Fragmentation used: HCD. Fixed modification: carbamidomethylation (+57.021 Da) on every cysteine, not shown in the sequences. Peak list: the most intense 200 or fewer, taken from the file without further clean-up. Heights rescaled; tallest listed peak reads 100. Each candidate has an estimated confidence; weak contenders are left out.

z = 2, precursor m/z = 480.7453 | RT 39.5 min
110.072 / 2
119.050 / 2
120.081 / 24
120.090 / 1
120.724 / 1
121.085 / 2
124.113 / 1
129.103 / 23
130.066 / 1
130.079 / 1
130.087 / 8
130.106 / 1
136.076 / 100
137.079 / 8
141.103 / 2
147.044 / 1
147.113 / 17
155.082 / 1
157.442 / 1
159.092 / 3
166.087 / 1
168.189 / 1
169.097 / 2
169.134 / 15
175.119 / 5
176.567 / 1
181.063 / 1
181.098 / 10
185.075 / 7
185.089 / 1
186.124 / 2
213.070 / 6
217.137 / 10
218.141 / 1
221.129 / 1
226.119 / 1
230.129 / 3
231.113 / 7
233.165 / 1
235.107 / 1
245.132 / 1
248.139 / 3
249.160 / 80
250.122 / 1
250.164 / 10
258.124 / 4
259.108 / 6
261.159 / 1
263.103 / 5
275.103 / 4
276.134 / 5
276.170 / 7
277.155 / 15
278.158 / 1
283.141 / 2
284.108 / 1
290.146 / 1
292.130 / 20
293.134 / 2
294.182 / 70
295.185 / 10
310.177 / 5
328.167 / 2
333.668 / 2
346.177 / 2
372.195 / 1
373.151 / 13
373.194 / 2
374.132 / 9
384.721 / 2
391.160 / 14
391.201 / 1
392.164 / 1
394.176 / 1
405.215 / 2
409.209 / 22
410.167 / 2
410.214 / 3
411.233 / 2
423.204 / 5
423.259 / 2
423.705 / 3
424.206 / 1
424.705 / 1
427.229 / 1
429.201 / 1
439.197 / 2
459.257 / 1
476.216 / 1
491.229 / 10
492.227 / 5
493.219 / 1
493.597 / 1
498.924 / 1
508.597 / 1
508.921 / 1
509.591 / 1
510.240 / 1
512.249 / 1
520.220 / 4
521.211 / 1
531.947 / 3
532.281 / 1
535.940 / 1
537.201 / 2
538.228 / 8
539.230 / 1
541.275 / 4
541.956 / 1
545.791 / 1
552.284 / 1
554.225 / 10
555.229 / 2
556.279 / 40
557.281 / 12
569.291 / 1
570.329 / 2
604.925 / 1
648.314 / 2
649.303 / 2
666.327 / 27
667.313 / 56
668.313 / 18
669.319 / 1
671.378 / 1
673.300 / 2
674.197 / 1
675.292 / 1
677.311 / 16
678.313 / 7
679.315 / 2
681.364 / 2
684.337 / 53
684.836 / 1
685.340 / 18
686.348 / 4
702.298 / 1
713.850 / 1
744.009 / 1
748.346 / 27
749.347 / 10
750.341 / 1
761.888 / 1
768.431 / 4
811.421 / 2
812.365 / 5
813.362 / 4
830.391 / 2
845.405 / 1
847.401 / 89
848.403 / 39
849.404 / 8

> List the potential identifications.
1. IYQFDFK 0.99

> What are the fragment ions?
120.081 is Imm-F; 121.085 is Imm-F iso1; 129.103 is y1-H2O; 130.087 is y1-NH3; 136.076 is Imm-Y; 137.079 is Imm-Y iso1; 147.113 is y1; 235.107 is int(FD-CO); 248.139 is int(QF-CO); 249.160 is a2; 250.164 is a2 iso1; 263.103 is int(FD); 276.134 is int(QF); 276.170 is y2-H2O; 277.155 is b2; 278.158 is b2 iso1; 292.130 is int(YQ); 293.134 is int(YQ) iso1; 294.182 is y2; 295.185 is y2 iso1; 333.668 is y5-H2O^2; 391.160 is int(QFD); 391.201 is y3-H2O; 392.164 is int(QFD) iso1; 405.215 is b3; 409.209 is y3; 410.214 is y3 iso1; 439.197 is int(YQF); 538.228 is int(QFDF); 539.230 is int(QFDF) iso1; 552.284 is b4; 554.225 is int(YQFD); 555.229 is int(YQFD) iso1; 556.279 is y4; 557.281 is y4 iso1; 649.303 is b5-H2O; 666.327 is y5-H2O; 667.313 is b5; 668.313 is b5 iso1; 669.319 is b5 iso2; 684.337 is y5; 685.340 is y5 iso1; 686.348 is y5 iso2; 847.401 is y6; 848.403 is y6 iso1; 849.404 is y6 iso2

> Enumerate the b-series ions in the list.
b2, b3, b4 and b5.

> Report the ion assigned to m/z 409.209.
You are looking at y3 at m/z 409.209, which corresponds to the last 3 residues (DFK), charge 1+.